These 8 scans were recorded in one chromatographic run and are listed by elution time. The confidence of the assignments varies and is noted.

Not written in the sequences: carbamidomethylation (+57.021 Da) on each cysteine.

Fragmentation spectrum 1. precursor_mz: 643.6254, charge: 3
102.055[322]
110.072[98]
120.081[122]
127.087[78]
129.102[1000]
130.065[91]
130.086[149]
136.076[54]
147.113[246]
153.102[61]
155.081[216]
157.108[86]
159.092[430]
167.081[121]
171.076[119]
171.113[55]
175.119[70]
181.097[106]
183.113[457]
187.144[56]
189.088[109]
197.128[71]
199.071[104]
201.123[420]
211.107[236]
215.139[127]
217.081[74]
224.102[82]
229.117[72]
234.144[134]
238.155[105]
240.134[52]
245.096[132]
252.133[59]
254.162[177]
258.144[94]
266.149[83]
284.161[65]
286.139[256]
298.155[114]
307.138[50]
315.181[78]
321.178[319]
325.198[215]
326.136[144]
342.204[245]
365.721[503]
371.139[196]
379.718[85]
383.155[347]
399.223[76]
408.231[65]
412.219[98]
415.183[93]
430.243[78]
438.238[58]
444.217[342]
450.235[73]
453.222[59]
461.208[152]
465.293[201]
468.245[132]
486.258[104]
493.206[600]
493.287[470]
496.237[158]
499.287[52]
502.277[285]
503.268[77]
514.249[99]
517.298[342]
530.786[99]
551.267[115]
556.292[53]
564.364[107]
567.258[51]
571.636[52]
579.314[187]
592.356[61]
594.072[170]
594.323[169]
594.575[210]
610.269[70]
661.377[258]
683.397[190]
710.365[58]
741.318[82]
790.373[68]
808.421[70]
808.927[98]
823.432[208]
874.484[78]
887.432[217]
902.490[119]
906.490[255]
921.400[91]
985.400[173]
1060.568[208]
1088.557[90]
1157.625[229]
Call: EVDGLLTSEPM[Oxidation]GS[Phospho]PVSSK (prob. 99%)
Bond coverage: 8 of 17
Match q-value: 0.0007
Species: Homo sapiens
Observed mass: 1927.854 Da
Stretches of unproven order: E1-V2, D3-L5, L6-E9, P10-M11, G12-S13, P14-V15
Fragment annotation:
y1 147.113
y2 234.144
y3 321.178
y5 517.298
y7 741.318
y9 985.400
y9²⁺ 493.206
b2 229.117
b5 514.249
y1-H2O 129.102
y1-NH3 130.086
y5-H2O 499.287
y8-H3PO4 790.373
y9-H3PO4 887.432
y9-CH4SO 921.400
y9-H3PO4²⁺ 444.217
y9-CH4SO²⁺ 461.208
b2-H2O 211.107
b3-H2O 326.136
b4-H2O 383.155
b5-H2O 496.237
b7-H2O 710.365
a1 102.055
a2 201.123
a5 486.258
int(PVS-H2O) 266.149
int(PVS) 284.161
int(DGL) 286.139
int(DGLL) 399.223
int(TSEP) 415.183

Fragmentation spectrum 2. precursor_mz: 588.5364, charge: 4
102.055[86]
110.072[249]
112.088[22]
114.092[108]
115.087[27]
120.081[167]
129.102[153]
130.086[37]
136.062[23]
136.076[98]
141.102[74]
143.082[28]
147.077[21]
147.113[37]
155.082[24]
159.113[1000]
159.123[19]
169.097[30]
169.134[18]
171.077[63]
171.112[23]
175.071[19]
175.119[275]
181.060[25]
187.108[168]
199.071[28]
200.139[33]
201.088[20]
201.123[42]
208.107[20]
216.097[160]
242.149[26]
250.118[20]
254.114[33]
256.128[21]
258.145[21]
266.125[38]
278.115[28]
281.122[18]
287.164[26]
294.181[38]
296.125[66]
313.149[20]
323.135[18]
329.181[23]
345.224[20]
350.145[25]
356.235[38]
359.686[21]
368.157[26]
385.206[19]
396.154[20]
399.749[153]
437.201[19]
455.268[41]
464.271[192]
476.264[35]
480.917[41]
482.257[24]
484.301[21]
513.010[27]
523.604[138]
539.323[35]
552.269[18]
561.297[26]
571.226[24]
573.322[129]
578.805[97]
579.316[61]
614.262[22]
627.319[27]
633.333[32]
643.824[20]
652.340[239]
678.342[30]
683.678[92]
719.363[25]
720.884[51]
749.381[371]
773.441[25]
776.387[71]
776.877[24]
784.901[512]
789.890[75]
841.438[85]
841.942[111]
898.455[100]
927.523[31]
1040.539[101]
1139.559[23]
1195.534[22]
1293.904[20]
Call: SVS[Phospho]TTNIAGHFNDESPLGLRR (prob. 65%); else SVST[Phospho]TNIAGHFNDESPLGLRR (prob. 20%); else SVSTT[Phospho]NIAGHFNDESPLGLRR (prob. 10%)
Species: Homo sapiens
Observed mass: 2350.116 Da
Fragment annotation under the best match:
y1 175.119
y6²⁺ 356.235
y7²⁺ 399.749
y8 927.523
y8²⁺ 464.271
y10²⁺ 578.805
y11²⁺ 652.340
y12³⁺ 480.917
y13²⁺ 749.381
y14²⁺ 784.901
y14³⁺ 523.604
y15²⁺ 841.438
y15³⁺ 561.297
y16²⁺ 898.455
b2 187.108
y4-NH3 484.301
y8-H2O²⁺ 455.268
y11-NH3²⁺ 643.824
y14-NH3²⁺ 776.387
b2-H2O 169.097
b3-H3PO4 256.128
a2 159.113
int(LG) 171.112
int(TN) 216.097
int(IAG) 242.149
int(AGH) 266.125
int(TNI) 329.181
Imm-E 102.055
Imm-H 110.072
Imm-R-NH3 112.088
Imm-F 120.081
y15²⁺ iso1 841.942

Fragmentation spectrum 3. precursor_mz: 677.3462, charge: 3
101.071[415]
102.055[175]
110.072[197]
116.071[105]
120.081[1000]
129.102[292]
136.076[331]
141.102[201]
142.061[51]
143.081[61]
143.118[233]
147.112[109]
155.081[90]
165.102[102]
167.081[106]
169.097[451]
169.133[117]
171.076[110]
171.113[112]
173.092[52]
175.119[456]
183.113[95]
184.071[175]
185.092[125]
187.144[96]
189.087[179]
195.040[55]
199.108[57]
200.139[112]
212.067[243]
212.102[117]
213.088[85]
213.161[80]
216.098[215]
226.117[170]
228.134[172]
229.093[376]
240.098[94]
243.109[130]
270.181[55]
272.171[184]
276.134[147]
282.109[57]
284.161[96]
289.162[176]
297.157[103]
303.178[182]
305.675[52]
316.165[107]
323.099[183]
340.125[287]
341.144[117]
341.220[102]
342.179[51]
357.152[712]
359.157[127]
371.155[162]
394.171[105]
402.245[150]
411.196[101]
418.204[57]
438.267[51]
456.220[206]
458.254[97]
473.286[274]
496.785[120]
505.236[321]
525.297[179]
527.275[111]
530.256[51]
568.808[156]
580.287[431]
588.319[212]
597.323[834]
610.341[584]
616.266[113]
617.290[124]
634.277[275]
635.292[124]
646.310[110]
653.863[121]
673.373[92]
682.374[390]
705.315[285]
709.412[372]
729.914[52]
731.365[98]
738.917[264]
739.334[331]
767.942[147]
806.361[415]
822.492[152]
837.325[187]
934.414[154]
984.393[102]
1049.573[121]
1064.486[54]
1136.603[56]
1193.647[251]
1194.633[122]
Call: NNQVLGIGSGS[Phospho]TIVHAVQR (prob. 70%); else NNQVLGIGSGST[Phospho]IVHAVQR (prob. 25%)
Species: Homo sapiens
Observed mass: 2029.017 Da
Fragment annotation under the best match:
y1 175.119
y2 303.178
y3 402.245
y4 473.286
y5 610.341
y5²⁺ 305.675
y6 709.412
y7 822.492
y12²⁺ 646.310
y14²⁺ 731.365
b2 229.093
b3 357.152
b4 456.220
y9-H3PO4²⁺ 496.785
y10-H3PO4²⁺ 525.297
y11-H3PO4²⁺ 568.808
y12-H3PO4 1193.647
y12-H3PO4²⁺ 597.323
y13-H3PO4²⁺ 653.863
y14-H3PO4²⁺ 682.374
y15-H3PO4²⁺ 738.917
b2-NH3 212.067
b3-NH3 340.125
int(GIG) 228.134
int(VLG) 270.181
int(QVL) 341.220
int(NQV) 342.179
Imm-Q 101.071
Imm-H 110.072

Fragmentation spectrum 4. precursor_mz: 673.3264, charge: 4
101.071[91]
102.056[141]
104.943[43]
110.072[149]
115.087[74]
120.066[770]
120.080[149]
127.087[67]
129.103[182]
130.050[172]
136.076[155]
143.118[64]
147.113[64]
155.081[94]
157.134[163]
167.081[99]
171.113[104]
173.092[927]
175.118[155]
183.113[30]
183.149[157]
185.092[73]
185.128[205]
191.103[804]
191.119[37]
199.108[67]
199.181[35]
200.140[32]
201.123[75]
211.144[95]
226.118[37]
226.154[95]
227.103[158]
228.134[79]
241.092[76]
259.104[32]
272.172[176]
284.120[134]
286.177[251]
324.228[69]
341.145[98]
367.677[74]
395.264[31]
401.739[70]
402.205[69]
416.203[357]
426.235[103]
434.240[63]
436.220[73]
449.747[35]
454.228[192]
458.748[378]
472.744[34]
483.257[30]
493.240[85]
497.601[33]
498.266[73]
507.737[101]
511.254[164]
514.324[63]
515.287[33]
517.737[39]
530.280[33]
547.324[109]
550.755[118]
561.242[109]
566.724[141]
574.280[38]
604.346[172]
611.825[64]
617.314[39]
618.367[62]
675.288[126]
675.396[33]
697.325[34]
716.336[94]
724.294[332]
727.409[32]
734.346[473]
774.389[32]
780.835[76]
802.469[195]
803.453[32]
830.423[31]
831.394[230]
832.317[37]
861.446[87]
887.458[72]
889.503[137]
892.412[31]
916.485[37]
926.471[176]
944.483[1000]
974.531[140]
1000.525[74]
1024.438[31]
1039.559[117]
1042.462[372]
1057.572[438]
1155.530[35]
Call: KRSDSSGGY[Phospho]NLSDIIQSPSSTGLLK (prob. 30%); else KRS[Phospho]DSSGGYNLSDIIQSPSSTGLLK (prob. 25%); else KRSDS[Phospho]SGGYNLSDIIQSPSSTGLLK (prob. 20%); else KRSDSS[Phospho]GGYNLSDIIQSPSSTGLLK (prob. 15%)
Species: Homo sapiens
Observed mass: 2689.276 Da
Fragment annotation under the best match:
y1 147.113
y8 802.469
y8²⁺ 401.739
y9 889.503
b10²⁺ 566.724
b13²⁺ 724.294
b14²⁺ 780.835
y1-H2O 129.103
y5-NH3 514.324
y10-NH3 1000.525
b16-H2O²⁺ 892.412
Imm-Q 101.071
Imm-Y 136.076

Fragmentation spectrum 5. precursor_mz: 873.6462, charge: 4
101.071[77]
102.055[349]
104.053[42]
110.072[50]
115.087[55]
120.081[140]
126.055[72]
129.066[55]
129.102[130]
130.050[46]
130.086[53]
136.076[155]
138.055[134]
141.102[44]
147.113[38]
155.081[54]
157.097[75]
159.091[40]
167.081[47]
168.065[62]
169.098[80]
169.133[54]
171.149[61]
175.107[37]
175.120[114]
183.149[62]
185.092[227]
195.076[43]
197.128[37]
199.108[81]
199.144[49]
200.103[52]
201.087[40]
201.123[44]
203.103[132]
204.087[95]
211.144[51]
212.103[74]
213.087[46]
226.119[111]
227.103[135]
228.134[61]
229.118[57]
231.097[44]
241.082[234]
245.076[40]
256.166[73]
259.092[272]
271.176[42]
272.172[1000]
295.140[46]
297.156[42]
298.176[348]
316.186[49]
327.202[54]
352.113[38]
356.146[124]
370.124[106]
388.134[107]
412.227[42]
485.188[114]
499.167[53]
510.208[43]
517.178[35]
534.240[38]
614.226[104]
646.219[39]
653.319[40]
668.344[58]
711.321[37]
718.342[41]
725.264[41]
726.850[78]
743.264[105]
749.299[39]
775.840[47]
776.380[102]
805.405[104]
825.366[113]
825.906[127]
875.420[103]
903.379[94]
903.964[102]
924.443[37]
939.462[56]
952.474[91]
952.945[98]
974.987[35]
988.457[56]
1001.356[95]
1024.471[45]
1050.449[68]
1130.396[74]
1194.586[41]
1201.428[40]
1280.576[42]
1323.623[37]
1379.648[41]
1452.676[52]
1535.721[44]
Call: TTIPEEEEEEEEAAGVVVEEELFHQQGT[Phospho]PR (prob. 90%)
Bond coverage: 13 of 29
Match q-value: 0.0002
Species: Homo sapiens
Observed mass: 3490.556 Da
Stretches of unproven order: P4-A13, E20-L22, H24-Q26, G27-T28
Fragment annotation:
y1 175.120
y2 272.172
y4 510.208
y7 903.379
y8 1050.449
y11²⁺ 711.321
y12²⁺ 775.840
y13²⁺ 825.366
y15²⁺ 924.443
y16²⁺ 952.945
y17²⁺ 988.457
b2 203.103
b3 316.186
y4-H3PO4 412.227
y6-H3PO4 668.344
y6-NH3 749.299
y7-H3PO4 805.405
y8-H3PO4 952.474
y10-H3PO4 1194.586
y11-H3PO4 1323.623
y12-H3PO4 1452.676
y12-H3PO4²⁺ 726.850
y13-H3PO4²⁺ 776.380
y14-H3PO4²⁺ 825.906
y16-H3PO4²⁺ 903.964
y17-H3PO4²⁺ 939.462
y18-H3PO4²⁺ 974.987
b2-H2O 185.092
b3-H2O 298.176
b6-H2O 653.319
a2 175.107
int(AG) 129.066
int(GV-CO) 129.102
int(GV) 157.097
int(VV-CO) 171.149
int(IP-CO) 183.149
int(PE-CO) 199.108
int(VV) 199.144
int(AAG) 200.103
int(EA) 201.087
int(VE-CO) 201.123
int(IP) 211.144
int(PE) 227.103
int(AGV) 228.134
int(VE) 229.118
int(EE-CO) 231.097
int(EE-H2O) 241.082
int(GVV) 256.166
int(EE) 259.092
int(AGVV) 327.202
int(PEE) 356.146
int(EEE-H2O) 370.124
int(EEE) 388.134
int(PEEE) 485.188
int(EEEE) 517.178
int(PEEEE) 614.226
Imm-Q 101.071
Imm-E 102.055
Imm-H 110.072
Imm-F 120.081

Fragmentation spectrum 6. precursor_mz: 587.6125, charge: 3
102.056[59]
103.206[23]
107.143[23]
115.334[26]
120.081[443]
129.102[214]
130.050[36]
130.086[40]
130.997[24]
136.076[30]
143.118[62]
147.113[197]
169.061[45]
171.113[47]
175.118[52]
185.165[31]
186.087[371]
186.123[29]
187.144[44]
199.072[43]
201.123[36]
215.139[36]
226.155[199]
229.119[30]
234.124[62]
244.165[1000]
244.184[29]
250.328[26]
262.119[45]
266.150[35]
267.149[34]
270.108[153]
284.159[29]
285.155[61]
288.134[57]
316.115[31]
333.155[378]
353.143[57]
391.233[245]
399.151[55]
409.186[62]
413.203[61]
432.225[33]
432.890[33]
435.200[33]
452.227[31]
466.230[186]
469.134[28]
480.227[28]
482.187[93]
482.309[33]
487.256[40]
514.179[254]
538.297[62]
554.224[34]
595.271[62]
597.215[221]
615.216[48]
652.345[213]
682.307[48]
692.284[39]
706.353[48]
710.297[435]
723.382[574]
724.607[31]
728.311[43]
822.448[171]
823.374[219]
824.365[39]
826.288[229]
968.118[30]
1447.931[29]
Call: ITS[Phospho]EAEDLVANFFPK (prob. 95%)
Bond coverage: 10 of 14
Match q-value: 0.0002
Species: Homo sapiens
Observed mass: 1759.816 Da
Stretches of unproven order: S3-D7
Fragment annotation:
y1 147.113
y2 244.165
y3 391.233
y4 538.297
y5 652.345
y6 723.382
y7 822.448
y14²⁺ 824.365
b2 215.139
b7 826.288
y1-H2O 129.102
y1-NH3 130.086
y2-H2O 226.155
y6-NH3 706.353
b3-H3PO4 284.159
b4-H3PO4 413.203
b7-H3PO4 728.311
a2 187.144
int(VA-CO) 143.118
int(VA) 171.113
int(AN) 186.087
int(DL-CO) 201.123
int(DL) 229.119
int(NF-CO) 234.124
int(NF) 262.119
int(VAN) 285.155
int(AED) 316.115
int(ANF) 333.155
int(NFF) 409.186
int(VANF) 432.225
int(TS[Phospho]EA) 469.134
Imm-E 102.056
Imm-F 120.081

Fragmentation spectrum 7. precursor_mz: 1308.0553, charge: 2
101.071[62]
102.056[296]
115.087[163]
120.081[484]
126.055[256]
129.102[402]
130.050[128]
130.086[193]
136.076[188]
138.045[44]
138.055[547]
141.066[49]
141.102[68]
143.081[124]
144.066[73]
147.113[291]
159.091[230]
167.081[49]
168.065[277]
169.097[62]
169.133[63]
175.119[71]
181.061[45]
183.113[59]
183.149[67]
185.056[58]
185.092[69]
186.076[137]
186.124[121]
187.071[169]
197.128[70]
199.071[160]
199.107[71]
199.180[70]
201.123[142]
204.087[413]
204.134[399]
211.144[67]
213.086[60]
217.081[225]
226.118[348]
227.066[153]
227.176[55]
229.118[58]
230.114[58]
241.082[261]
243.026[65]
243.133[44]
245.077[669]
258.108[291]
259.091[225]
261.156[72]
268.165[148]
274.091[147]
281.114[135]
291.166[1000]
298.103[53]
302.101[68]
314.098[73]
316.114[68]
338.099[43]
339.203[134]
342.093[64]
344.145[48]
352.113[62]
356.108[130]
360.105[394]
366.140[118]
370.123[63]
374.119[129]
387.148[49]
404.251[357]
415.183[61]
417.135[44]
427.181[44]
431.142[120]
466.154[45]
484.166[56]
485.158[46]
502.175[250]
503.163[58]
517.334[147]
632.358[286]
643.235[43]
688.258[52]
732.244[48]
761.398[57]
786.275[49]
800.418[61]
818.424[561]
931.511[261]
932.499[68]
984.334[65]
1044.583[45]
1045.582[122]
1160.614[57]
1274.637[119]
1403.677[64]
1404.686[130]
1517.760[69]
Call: AADEDWDS[Phospho]ELEDDLLGEDLLSGK (prob. 99%)
Bond coverage: 17 of 22
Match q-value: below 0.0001
Species: Homo sapiens
Observed mass: 2614.096 Da
Stretches of unproven order: D7-L10
Fragment annotation:
y1 147.113
y2 204.134
y3 291.166
y4 404.251
y5 517.334
y6 632.358
y7 761.398
y8 818.424
y9 931.511
y10 1044.583
y12 1274.637
y13 1403.677
b2 143.081
b3 258.108
b4 387.148
b5 502.175
b6 688.258
y1-H2O 129.102
y1-NH3 130.086
y2-H2O 186.124
y8-H2O 800.418
b5-H2O 484.166
a2 115.087
a3 230.114
int(ADE-H2O) 298.103
int(ADE) 316.114
int(DED-H2O) 342.093
int(DDL) 344.145
int(DED) 360.105
int(LGED) 415.183
int(ADED) 431.142
Imm-E 102.056
Imm-W 159.091

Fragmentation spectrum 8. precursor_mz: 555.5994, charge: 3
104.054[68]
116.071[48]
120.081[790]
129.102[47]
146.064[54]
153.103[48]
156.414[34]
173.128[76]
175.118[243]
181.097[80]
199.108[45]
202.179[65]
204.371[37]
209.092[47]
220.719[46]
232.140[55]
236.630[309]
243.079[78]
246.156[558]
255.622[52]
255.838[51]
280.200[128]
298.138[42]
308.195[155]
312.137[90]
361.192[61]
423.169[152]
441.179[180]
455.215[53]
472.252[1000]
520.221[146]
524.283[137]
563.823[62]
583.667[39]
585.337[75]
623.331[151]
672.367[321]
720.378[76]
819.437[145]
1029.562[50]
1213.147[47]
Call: [Acetyl]-MS[Phospho]PTPPLFSLPEAR (prob. 80%); else [Acetyl]-MSPT[Phospho]PPLFSLPEAR (prob. 15%)
Species: Homo sapiens
Observed mass: 1663.776 Da
Fragment annotation under the best match:
y1 175.118
y2 246.156
y4 472.252
y4²⁺ 236.630
y5 585.337
y6 672.367
y7 819.437
y9 1029.562
y10²⁺ 563.823
b2-H3PO4 243.079
b4-H3PO4 441.179
a1 146.064
int(PT-H2O) 181.097
int(PT) 199.108
int(PEA) 298.138
int(PPL) 308.195
Imm-M 104.054
Imm-F 120.081

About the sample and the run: Sample origin: Homo sapiens. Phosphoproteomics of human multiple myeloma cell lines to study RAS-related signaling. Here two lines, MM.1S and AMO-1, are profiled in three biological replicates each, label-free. Proteins were digested with trypsin. Setup: Q Exactive Plus, HCD.